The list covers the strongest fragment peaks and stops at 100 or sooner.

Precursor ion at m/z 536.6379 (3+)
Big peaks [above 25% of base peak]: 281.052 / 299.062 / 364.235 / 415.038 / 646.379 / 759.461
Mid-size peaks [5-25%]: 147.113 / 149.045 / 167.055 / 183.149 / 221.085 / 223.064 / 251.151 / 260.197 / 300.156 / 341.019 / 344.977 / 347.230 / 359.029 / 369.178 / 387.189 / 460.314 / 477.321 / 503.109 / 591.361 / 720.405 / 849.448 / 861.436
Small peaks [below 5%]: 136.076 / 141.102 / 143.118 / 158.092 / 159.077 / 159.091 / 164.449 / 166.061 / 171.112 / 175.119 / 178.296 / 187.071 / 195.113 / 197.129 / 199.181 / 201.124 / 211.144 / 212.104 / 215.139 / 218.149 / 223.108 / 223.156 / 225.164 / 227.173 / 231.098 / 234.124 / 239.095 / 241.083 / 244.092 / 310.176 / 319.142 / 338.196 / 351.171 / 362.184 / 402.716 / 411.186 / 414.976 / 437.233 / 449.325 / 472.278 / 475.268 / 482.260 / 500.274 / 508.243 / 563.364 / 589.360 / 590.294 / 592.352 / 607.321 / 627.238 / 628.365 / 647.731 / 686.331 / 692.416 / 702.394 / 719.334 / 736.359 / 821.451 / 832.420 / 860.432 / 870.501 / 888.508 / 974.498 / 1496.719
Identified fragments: 147.113 [y1] | 260.197 [y2] | 347.230 [y3] | 460.314 [y4] | 589.360 [y5] | 646.379 [y6] | 759.461 [y7] | 888.508 [y8] | 251.151 [b2] | 364.235 [b3] | 477.321 [b4] | 591.361 [b5] | 720.405 [b6] | 849.448 [b7] | 628.365 [y6-H2O] | 870.501 [y8-H2O] | 500.274 [y9-H2O^2] | 702.394 [b6-H2O] | 832.420 [b7-NH3] | 223.156 [a2] | 449.325 [a4] | 563.364 [a5] | 821.451 [a7] | 300.156 [internal ELG] | 387.189 [internal GELS]
Peptide call: LHLLNEELGELSLK
Assignment confidence: secure, 99%
Mods: none
Monoisotopic mass: 1606.8930 Da
Share of listed intensity explained: 38%
Cleavages seen: 12 of 13
Protein: Coiled-coil domain-containing protein 160 (Ccdc160, Q3UYG1)
Location: 146-159
Taxon: Mus musculus
Stretches of unproven order: L1-H2

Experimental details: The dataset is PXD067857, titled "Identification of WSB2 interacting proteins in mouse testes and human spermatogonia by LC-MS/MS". Organisms in this study: Homo sapiens and Mus musculus. Recorded for this sample: material: testis lysate; treatment: anti-WSB2 pull-down. Digestion enzyme: trypsin. Acquisition instrument: Orbitrap Fusion Lumos. Processing: isotope clusters collapsed and converted to charge 1; other peaks left as measured.